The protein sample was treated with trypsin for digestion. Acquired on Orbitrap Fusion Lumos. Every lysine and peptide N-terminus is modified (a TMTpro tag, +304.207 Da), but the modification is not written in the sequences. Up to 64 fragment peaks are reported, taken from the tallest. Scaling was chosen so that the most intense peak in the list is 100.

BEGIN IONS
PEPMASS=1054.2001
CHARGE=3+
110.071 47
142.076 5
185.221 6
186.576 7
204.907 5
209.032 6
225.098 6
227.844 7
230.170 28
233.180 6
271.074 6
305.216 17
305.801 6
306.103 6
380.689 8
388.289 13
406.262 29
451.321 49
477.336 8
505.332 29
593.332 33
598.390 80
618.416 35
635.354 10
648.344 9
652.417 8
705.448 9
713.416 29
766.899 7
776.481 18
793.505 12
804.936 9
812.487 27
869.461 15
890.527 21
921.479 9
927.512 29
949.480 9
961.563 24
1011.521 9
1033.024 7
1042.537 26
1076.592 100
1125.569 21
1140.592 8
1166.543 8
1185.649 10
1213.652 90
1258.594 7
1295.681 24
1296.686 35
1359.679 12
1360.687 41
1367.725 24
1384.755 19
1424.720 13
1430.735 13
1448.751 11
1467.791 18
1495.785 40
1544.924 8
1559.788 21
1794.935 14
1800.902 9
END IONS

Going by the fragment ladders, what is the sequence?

At charge 3+, a precursor m/z of 1054.2001 gives a neutral mass of 3159.578 Da.

y-ion ladder, read starting at the C-terminus, from H2O plus a proton (19.018):
y1 451.321: +432.303 = K(+304.21)
y2 598.390: +147.069 = F
y3 713.416: +115.026 = D
y4 812.487: +99.071 = V
y5 927.512: +115.025 = D
y6 1042.537: +115.025 = D
y ion 1359.679: +317.142 = an unresolved gap
y ion 1800.902: +441.223 = an unresolved gap
Interval from the last y ion to the full peptide (MH+): 1359.68 = an unresolved gap

b ions, from the N-terminus, starting at a proton (1.007):
b1 406.262: +405.255 = T with the terminal +304.21
b2 505.332: +99.070 = V
b3 618.416: +113.084 = L/I
b4 705.448: +87.032 = S
b5 776.481: +71.033 = A
b6 890.527: +114.046 = N
b7 961.563: +71.036 = A
b8 1076.592: +115.029 = D
b9 1213.652: +137.060 = H
b10 1360.687: +147.035 = M(+15.99)
b12 1559.788: +199.101 = a gap consistent with A + Q

From b 1559.788, y 1359.679 and the neutral mass: 242.13 = a gap consistent with E + L/I

Together the steps give TVLSANADHM(ox)<199.101><242.13><317.142>DDVDFK, with each open stretch written as its mass. I and L are not distinguished.

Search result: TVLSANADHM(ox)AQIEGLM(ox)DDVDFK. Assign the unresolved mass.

AQ accounts for the 199.101 gap (calc. 199.096).
IE accounts for the 242.13 gap (calc. 242.127).
GLM(ox) accounts for the 317.142 gap (calc. 317.141).
The peptide's calculated mass is 3159.571 Da.

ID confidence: 0.99
Fragment ions: 451.321 -> y(1)+ | 598.390 -> y(2)+ | 713.416 -> y(3)+ | 812.487 -> y(4)+ | 927.512 -> y(5)+ | 1042.537 -> y(6)+ | 1359.679 -> y(9)+ | 1800.902 -> y(13)+ | 406.262 -> b(1)+ | 505.332 -> b(2)+ | 618.416 -> b(3)+ | 705.448 -> b(4)+ | 776.481 -> b(5)+ | 890.527 -> b(6)+ | 961.563 -> b(7)+ | 1076.592 -> b(8)+ | 1213.652 -> b(9)+ | 1360.687 -> b(10)+ | 1559.788 -> b(12)+ | 1125.569 -> y(7)-CH4SO+ | 1295.681 -> y(9)-CH4SO+ | 1424.720 -> y(10)-CH4SO+ | 1296.686 -> b(10)-CH4SO+ | 1367.725 -> b(11)-CH4SO+ | 1495.785 -> b(12)-CH4SO+ | 1794.935 -> b(15)-CH4SO+ | 1166.543 -> b(19)-NH3++ | 477.336 -> a(2)+ | 1185.649 -> a(9)+ | 110.071 -> imm H | 305.216 -> intact tag